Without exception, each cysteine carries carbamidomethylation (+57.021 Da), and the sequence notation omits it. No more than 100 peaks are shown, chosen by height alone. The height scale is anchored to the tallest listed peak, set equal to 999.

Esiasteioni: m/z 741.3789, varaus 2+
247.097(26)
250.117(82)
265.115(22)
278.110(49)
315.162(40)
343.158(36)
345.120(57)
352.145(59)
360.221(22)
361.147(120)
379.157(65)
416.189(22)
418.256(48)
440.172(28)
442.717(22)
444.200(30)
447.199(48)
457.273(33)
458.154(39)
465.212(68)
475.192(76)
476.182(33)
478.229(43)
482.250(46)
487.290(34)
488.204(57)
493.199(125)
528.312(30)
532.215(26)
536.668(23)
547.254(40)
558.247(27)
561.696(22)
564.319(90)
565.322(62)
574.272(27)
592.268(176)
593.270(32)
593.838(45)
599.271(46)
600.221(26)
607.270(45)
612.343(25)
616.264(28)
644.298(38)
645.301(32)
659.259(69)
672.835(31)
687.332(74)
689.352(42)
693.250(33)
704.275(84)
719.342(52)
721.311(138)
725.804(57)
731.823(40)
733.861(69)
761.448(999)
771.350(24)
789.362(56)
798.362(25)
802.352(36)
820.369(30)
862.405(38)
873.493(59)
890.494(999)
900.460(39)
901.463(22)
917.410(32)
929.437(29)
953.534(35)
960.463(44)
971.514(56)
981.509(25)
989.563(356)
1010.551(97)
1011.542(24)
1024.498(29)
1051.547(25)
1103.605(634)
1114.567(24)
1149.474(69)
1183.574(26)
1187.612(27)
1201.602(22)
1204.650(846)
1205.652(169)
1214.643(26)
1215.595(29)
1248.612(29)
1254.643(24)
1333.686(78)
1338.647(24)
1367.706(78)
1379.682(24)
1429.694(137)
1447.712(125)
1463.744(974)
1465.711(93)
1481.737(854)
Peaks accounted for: [(250.117, "a2+"), (265.115, "internal-YT"), (278.110, "b2+"), (315.162, "internal-TNV"), (343.158, "internal-NVE"), (361.147, "b3-H2O+"), (379.157, "b3+"), (418.256, "y4+"), (457.273, "internal-PVFI"), (475.192, "b4-H2O+"), (493.199, "b4+"), (528.312, "internal-PVFIA"), (592.268, "b5+"), (593.270, "b5+ isotope"), (704.275, "b6-NH3+"), (721.311, "b6+"), (761.448, "y7+"), (890.494, "y8+"), (989.563, "y9+"), (1103.605, "y10+"), (1187.612, "y11-NH3+"), (1204.650, "y11+"), (1205.652, "y11+ isotope"), (1248.612, "b11+"), (1367.706, "y12+")]
Top hit: NYTNVEPVFIASK (99%)
Calculated monoisotopic mass: 1480.7562 Da
Mass error: -8.7 ppm
Intensity explained: 52%
Taxon: Periconia digitata

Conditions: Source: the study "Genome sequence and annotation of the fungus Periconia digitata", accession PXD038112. Organism of origin: Periconia digitata. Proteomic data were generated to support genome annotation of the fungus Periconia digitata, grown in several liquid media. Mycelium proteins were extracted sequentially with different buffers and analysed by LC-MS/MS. Protease for the digest: trypsin. Measured on timsTOF Pro.